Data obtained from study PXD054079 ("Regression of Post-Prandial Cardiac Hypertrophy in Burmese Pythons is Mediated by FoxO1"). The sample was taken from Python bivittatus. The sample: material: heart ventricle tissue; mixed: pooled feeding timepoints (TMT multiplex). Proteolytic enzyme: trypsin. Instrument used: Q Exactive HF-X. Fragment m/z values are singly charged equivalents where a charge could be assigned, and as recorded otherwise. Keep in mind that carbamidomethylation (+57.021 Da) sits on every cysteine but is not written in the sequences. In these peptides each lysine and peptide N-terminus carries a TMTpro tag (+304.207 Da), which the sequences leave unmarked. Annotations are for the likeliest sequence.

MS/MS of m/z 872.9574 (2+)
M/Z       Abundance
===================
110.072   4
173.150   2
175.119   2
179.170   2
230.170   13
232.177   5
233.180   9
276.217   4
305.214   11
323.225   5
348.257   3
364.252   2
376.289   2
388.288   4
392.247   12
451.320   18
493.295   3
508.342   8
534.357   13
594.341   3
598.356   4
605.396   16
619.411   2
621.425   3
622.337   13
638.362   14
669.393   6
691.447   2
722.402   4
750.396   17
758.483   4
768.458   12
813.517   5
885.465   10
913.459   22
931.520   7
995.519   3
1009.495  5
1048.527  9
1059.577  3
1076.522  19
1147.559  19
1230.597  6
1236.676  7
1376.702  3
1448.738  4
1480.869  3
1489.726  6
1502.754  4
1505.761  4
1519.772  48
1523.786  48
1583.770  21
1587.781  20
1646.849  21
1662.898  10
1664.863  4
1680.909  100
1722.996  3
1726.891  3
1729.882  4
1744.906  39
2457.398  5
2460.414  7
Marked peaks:
  451.32 y1 +K
  598.36 y2 +M[+15.9949]
  669.39 y3 +A
  995.52 y5 +YY
  392.25 b1 +S
  493.30 b2 +T
  622.34 b3 +E
  750.40 b4 +Q
  913.46 b5 +Y
  1076.52 b6 +Y
  1147.56 b7 +A
  534.36 y2-64
  605.40 y3-64
  768.46 y4-64
  931.52 y5-64
  1059.58 y6-64
  1230.60 b8-64
  364.25 a1
  594.34 a3
  722.40 a4
  885.47 a5
  1048.53 a6
  1744.91 precursor
  305.21 intact tag
Putative peptide: STEQYYAM[+15.9949]K (prob. 99%)
Formula: C65[13C]14H123N13[15N]4O24S
Calculated monoisotopic mass: 1743.8999 Da